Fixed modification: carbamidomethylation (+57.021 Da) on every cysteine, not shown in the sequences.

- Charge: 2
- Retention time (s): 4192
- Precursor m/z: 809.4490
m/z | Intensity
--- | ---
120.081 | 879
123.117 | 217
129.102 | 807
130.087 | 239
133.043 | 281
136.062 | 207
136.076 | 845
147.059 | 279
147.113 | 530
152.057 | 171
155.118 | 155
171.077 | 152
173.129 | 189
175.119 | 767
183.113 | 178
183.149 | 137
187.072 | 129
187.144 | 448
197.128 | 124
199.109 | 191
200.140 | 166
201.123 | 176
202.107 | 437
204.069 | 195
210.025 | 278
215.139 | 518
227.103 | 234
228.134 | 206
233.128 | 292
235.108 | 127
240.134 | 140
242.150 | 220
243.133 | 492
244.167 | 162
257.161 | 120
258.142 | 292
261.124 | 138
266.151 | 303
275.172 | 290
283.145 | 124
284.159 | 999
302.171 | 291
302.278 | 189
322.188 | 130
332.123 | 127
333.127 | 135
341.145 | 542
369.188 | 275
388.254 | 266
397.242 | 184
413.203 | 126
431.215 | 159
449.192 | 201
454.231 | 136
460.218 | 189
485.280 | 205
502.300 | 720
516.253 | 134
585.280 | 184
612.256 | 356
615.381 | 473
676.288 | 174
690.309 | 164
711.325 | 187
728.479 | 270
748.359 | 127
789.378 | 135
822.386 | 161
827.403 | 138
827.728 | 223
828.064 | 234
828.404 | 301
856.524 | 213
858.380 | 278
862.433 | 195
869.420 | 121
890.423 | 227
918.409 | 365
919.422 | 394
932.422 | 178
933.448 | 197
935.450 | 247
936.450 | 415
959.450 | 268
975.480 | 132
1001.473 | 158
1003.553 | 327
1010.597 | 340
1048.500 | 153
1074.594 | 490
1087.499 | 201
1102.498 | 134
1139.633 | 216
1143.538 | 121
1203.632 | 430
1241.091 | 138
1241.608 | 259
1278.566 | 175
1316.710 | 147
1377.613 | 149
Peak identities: b3-H2O at 284.159; y1-H2O at 129.102; y4 at 502.300; y1 at 147.113; y9 at 1074.594; y5 at 615.381; y10 at 1203.632; y9-CH4SO at 1010.597; y8 at 1003.553; y2-NH3 at 258.142; b3 at 302.171; y2 at 275.172; y6 at 728.479; y3 at 388.254; y1-NH3 at 130.087; b8 at 890.423; y10-CH4SO at 1139.633; y7 at 856.524; y4-NH3 at 485.280; a8 at 862.433; a2 at 173.129; internal AM[Oxidation]QI at 460.218; b4-H2O at 397.242; b2-H2O at 183.113; b2 at 201.123; internal STLE at 431.215; y11 at 1316.710; y2-H2O at 257.161
What it could be:
1) LSTLEAM[Oxidation]QILNLQK - 0.99
Mods: oxidation on M7
Calculated monoisotopic mass: 1616.8807 Da
Precursor mass error: +1.7 ppm
Explained intensity: 34%
Protein's organism: Ectocarpus siliculosus
Stretches of unproven order: L1-S2

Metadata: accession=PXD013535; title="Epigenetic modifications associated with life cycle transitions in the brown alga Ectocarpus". Source species: Ectocarpus siliculosus. The sample: strain: Ec32; material: histones from isolated nuclei; extract: acid-extracted histones, SDS-PAGE gel band, protease digest. The digestion used trypsin. Measured on Q Exactive HF-X (HCD).